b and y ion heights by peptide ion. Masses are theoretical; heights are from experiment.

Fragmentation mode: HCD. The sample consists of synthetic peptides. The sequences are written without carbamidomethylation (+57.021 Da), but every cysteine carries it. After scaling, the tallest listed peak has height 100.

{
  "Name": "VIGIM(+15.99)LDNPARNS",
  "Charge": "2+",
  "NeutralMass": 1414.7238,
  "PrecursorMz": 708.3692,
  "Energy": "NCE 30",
  "mz_values": [270.181,1203.579,544.284,1033.473,886.438,658.327,773.354,213.160,658.835,517.240,376.194,383.265,530.301,602.293,1146.557,573.782,598.826,220.093,447.231,655.848,758.412,872.455,106.050],
  "intensity_values": [100,94,91,86,78,74,73,58,26,23,18,18,17,11,10,9,8,7,7,7,6,6,4],
  "label": ["b3+","y11+","y5+","y9+","y8+","y6+","y7+","b2+","y12++","y9++","y3+","b4+","b5+","y11++","y10+","y10++","b11++","y2+","y4+","b12++","b7+","b8+","y1+"]
}

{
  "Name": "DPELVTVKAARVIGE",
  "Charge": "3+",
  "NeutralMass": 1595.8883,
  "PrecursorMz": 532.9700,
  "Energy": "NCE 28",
  "mz_values": [692.912,628.390,571.848,522.314,342.130,715.410,213.087,422.256,205.082,455.214,644.373,741.438,843.505,148.060,471.790,554.282,573.336,655.330,942.573,1043.621,358.208,640.372,696.914,725.425],
  "intensity_values": [100,63,60,55,33,30,28,22,12,12,12,12,12,10,8,5,3,3,3,3,2,2,2,2],
  "label": ["y13++","y12++","y11++","y10++","b3+","y7+","b2+","y8++","y2+","b4+","y6+","y14++","y8+","y1+","y9++","b5+","y5+","b6+","y9+","y10+","y7++","b12++","b13++","b14++"]
}

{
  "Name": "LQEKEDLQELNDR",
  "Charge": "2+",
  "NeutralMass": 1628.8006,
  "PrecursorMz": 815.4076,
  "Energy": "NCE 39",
  "mz_values": [175.119,887.458,1002.485,1131.528,242.150,517.273,774.374,646.315,1259.623,371.193,404.189,1388.665,290.146,1113.542,743.357,630.315,984.500],
  "intensity_values": [100,91,63,62,57,45,37,32,24,21,20,20,14,14,7,5,2],
  "label": ["y1+","y7+","y8+","y9+","b2+","y4+","y6+","y5+","y10+","b3+","y3+","y11+","y2+","b9+","b6+","y10++","b8+"]
}

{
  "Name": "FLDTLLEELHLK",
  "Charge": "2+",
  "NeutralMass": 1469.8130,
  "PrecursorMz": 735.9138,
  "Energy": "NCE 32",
  "mz_values": [881.509,1210.668,261.160,768.425,376.187,147.113,994.593,1095.641,397.256,477.234,510.340,639.382,260.197,605.838,548.324],
  "intensity_values": [100,86,73,55,42,41,39,37,33,26,25,23,17,14,10],
  "label": ["y7+","y10+","b2+","y6+","b3+","y1+","y8+","y9+","y3+","b4+","y4+","y5+","y2+","y10++","y9++"]
}

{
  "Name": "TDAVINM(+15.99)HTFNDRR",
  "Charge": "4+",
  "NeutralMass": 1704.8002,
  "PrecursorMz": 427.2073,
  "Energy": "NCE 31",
  "mz_values": [603.775,660.317,217.082,473.236,331.220,175.119,440.547,709.852,288.119,404.707,546.754,166.114,402.853,315.827,473.570,354.183,500.271],
  "intensity_values": [100,85,67,51,46,41,23,23,21,21,18,15,15,5,5,3,3],
  "label": ["y9++","y10++","b2+","y7++","y2+","y1+","y10+++","y11++","b3+","y6++","y8++","y2++","y9+++","y7+++","y11+++","y5++","b5+"]
}

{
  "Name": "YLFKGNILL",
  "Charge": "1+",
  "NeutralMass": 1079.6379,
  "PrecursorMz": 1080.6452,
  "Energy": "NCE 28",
  "mz_values": [836.466,949.551,723.382,657.429,804.498,277.155,424.223,609.340,552.318],
  "intensity_values": [100,71,35,26,26,23,15,15,13],
  "label": ["b7+","b8+","b6+","y6+","y7+","b2+","b3+","b5+","b4+"]
}

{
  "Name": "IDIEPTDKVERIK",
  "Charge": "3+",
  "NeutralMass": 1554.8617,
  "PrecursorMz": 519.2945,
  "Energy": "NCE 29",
  "mz_values": [721.896,664.383,543.319,229.118,607.841,1085.631,644.409,772.504,342.202,471.245,494.793,545.341,386.756,648.843,887.531],
  "intensity_values": [100,68,61,21,20,4,3,3,2,2,2,2,1,1,1],
  "label": ["y12++","y11++","y9++","b2+","y10++","y9+","y5+","y6+","b3+","b4+","y8++","y4+","y6++","b11++","y7+"]
}

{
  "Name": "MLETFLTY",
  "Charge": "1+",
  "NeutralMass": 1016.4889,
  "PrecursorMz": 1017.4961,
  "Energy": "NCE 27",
  "mz_values": [622.291,475.222,374.174,245.132,735.375,283.129,836.422,543.281,644.329,396.213,182.081],
  "intensity_values": [100,93,57,50,50,41,32,24,12,11,3],
  "label": ["b5+","b4+","b3+","b2+","b6+","y2+","b7+","y4+","y5+","y3+","y1+"]
}

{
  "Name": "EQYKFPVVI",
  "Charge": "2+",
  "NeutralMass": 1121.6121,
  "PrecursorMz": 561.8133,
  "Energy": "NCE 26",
  "mz_values": [231.170,892.456,132.102,991.525,865.518,446.732,258.108,696.335,397.198,427.292,496.266,702.455,574.360,549.267,421.172,793.388],
  "intensity_values": [100,100,80,45,36,25,22,22,20,16,12,10,9,6,4,4],
  "label": ["y2+","b7+","y1+","b8+","y7+","b7++","b2+","b5+","b6++","y4+","b8++","y6+","y5+","b4+","b3+","b6+"]
}

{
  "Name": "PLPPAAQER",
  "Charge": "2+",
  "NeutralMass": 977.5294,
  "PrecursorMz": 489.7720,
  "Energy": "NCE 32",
  "mz_values": [384.704,768.400,671.347,336.177,211.144,574.294,503.257,175.119,881.484],
  "intensity_values": [100,35,31,26,9,6,3,2,1],
  "label": ["y7++","y7+","y6+","y6++","b2+","y5+","y4+","y1+","y8+"]
}